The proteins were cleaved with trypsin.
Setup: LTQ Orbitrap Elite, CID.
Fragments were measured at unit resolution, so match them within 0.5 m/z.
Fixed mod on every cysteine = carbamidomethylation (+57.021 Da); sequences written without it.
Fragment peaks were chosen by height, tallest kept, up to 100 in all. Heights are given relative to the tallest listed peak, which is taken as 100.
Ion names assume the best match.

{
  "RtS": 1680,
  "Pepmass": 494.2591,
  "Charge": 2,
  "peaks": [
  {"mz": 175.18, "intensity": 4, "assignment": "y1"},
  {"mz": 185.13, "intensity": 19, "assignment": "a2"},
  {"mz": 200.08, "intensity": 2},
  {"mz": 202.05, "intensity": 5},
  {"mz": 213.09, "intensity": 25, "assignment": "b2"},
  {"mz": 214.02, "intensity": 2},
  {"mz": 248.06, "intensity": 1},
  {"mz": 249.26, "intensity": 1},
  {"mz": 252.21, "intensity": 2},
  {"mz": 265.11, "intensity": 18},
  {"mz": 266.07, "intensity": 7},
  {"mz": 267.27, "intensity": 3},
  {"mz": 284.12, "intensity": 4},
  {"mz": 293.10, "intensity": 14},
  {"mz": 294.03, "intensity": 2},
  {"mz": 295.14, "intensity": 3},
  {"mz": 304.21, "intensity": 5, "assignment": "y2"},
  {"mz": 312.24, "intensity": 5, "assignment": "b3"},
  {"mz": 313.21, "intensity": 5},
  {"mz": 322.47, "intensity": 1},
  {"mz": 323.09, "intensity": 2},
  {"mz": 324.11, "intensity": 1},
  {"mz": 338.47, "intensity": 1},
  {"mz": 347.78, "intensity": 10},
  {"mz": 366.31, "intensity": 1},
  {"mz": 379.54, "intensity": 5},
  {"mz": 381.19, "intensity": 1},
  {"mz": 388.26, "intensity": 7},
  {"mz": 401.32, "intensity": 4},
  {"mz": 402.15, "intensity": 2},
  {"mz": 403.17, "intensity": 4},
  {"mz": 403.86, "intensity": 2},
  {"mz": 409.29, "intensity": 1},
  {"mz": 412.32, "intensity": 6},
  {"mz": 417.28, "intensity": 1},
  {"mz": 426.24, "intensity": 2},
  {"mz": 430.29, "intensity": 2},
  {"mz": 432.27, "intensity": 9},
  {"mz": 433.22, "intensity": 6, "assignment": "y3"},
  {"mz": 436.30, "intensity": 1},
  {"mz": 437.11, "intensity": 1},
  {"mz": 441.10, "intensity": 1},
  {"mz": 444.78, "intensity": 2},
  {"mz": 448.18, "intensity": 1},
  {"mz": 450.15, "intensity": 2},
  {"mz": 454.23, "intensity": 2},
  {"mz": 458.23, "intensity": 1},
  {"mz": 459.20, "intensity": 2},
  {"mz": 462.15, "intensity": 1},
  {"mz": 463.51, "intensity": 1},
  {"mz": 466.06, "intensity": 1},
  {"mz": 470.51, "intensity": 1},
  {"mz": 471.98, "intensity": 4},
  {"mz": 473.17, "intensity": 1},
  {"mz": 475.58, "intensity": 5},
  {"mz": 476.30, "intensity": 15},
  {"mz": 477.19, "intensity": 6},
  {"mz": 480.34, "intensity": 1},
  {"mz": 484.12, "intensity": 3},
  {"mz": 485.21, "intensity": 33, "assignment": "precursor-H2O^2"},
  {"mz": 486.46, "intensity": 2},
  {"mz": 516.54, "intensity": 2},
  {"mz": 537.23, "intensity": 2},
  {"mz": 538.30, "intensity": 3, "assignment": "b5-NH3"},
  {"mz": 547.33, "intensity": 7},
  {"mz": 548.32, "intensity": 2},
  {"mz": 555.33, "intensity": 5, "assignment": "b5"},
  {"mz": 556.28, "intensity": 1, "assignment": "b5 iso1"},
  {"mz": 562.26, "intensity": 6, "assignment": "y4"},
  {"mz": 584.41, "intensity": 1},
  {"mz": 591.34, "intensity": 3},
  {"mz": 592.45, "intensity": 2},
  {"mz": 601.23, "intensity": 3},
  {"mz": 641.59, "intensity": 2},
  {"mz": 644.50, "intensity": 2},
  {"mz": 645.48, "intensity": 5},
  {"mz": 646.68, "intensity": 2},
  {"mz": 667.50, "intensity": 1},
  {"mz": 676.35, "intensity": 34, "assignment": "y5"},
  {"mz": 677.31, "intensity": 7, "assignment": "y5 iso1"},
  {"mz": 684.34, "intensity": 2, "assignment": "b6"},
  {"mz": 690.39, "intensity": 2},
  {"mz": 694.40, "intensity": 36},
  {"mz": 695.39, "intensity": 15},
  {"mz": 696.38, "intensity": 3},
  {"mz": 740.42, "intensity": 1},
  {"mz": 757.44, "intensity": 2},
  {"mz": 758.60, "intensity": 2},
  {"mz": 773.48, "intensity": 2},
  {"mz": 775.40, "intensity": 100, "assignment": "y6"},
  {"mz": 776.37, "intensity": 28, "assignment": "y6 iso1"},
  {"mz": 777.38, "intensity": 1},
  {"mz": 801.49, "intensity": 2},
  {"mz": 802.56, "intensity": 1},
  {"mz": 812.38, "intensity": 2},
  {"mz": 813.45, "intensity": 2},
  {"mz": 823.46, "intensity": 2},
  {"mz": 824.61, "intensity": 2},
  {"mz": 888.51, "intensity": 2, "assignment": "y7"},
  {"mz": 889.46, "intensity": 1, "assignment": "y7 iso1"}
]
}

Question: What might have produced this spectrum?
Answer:
- VIVNEEER	99%